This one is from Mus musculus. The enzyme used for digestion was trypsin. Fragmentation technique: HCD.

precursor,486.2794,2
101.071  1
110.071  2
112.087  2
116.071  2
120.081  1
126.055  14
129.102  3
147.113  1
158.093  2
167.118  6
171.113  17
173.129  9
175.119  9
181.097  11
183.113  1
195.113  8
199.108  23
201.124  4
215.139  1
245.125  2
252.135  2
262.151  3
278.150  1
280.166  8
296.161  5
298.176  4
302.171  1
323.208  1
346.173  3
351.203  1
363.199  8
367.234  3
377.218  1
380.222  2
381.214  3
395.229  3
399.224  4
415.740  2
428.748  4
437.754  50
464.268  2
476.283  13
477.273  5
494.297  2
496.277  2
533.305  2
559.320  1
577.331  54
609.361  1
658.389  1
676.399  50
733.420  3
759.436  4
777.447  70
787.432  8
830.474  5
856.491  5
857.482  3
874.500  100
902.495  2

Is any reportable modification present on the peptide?
No, nothing to report.

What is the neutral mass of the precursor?
The m/z less the proton mass (1.00728), all multiplied by 2, is 970.544 Da.

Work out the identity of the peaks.
874.500 y8; 777.447 y7; 577.331 y5; 437.754 y8++; 676.399 y6; 199.108 int(PT); 171.113 int(PT-CO); 476.283 y4; 181.097 int(PT-H2O); 173.129 int(TV-CO); 175.119 y1; 363.199 y3; 280.166 y5-H2O++; 195.113 b2; 167.118 a2; 296.161 b3; 856.491 y8-H2O; 477.273 precursor-H2O++; 759.436 y7-H2O; 428.748 y8-H2O++; 201.124 int(TV); 399.224 int(PTVT); 298.176 int(PTV); 395.229 b4; 367.234 a4; 346.173 y3-NH3; 262.151 y2; 158.093 y1-NH3; 496.277 b5; 245.125 y2-NH3; 380.222 y7-H2O++; 112.087 imm. R-NH3; 559.320 y5-H2O; 302.171 int(TVT); 658.389 y6-H2O; 278.150 b3-H2O; 609.361 b6; 377.218 b4-H2O; 183.113 int(TV-H2O); 215.139 int(TI)

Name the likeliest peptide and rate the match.
PPTVTITSR
Estimated confidence: confident

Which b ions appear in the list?
b2, b3, b4, b5 and b6.

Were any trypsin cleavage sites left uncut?
None present.

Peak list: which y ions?
y1, y2, y3, y4, y5, y6, y7 and y8.